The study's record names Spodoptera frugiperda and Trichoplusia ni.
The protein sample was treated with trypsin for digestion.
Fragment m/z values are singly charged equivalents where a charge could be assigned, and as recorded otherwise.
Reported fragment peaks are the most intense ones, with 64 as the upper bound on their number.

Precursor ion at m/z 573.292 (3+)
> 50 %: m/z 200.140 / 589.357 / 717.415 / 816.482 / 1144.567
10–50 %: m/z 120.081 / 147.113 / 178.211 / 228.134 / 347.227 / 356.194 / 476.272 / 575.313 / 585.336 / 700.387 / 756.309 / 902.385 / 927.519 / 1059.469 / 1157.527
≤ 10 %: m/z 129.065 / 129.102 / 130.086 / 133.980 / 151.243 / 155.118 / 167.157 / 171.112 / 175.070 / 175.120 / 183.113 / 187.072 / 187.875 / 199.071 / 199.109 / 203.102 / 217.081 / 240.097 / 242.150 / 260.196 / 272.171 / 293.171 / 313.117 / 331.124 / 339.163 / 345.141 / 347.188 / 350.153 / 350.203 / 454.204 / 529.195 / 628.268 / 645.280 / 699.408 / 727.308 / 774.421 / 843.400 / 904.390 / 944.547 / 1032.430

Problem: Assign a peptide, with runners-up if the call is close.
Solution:
1. NIQSDSEQVQLESIK - very strong

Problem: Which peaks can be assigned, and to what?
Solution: 717.42 = y6 | 200.14 = a2 | 816.48 = y7 | 589.36 = y5 | 347.23 = y3 | 228.13 = b2 | 700.39 = y6-NH3 | 476.27 = y4 | 147.11 = y1 | 756.31 = b7-H2O | 356.19 = b3 | 902.39 = b8 | 927.52 = y8-NH3 | 199.07 = int SE-H2O | 944.55 = y8 | 331.12 = int QSD | 130.09 = y1-NH3 | 217.08 = int SE | 350.20 = y6-H2O^2+ | 129.10 = y1-H2O | 242.15 = int IQ | 645.28 = b6 | 699.41 = y6-H2O | 313.12 = int QSD-H2O | 260.20 = y2 | 345.14 = int SEQ | 339.16 = b3-NH3

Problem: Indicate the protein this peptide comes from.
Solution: tRNA (Guanine-N(7)-)-methyltransferase non-catalytic subunit wuho (LOC113500666, A0A7E5W9K8, Trichoplusia ni), residues 336 to 350.

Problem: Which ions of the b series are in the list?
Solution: b2, b3, b6 and b8.

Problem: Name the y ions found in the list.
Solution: y1, y2, y3, y4, y5, y6, y7 and y8.

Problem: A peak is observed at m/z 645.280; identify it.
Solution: The ion observed at m/z 645.280 is b6. It represents the first 6 residues (NIQSDS), charge 1+.